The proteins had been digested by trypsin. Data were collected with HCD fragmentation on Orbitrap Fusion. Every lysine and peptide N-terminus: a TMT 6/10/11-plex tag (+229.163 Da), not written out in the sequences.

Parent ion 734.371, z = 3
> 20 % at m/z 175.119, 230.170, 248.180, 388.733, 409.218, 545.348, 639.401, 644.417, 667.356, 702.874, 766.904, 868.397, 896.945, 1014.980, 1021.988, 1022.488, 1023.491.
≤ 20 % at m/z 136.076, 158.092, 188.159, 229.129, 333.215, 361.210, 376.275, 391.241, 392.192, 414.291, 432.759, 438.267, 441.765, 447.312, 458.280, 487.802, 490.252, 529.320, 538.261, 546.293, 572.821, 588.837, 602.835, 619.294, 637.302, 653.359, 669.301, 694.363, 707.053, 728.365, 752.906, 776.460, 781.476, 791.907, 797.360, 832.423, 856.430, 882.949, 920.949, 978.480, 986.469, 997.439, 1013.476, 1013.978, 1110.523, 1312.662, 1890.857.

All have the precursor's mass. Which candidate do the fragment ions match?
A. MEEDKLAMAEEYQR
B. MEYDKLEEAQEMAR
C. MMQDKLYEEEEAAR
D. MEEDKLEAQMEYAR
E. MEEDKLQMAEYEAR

Option D.

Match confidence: 0.99
Fragment matches: 175.119: y1+; 409.218: y3+; 538.261: y4+; 669.301: y5+; 797.360: y6+; 868.397: y7+; 997.439: y8+; 1110.523: y9+; 791.907: y11++; 856.430: y12++; 920.949: y13++; 361.210: b1+; 490.252: b2+; 619.294: b3+; 546.293: b5++; 602.835: b6++; 667.356: b7++; 702.874: b8++; 766.904: b9++; 832.423: b10++; 896.945: b11++; 978.480: b12++; 158.092: y1-NH3+; 229.129: y2-NH3+; 392.192: y3-NH3+; 694.363: b8-NH3++; 333.215: a1+; 728.365: p-H2O+++; 136.076: imm(Y); 230.170: cleaved tag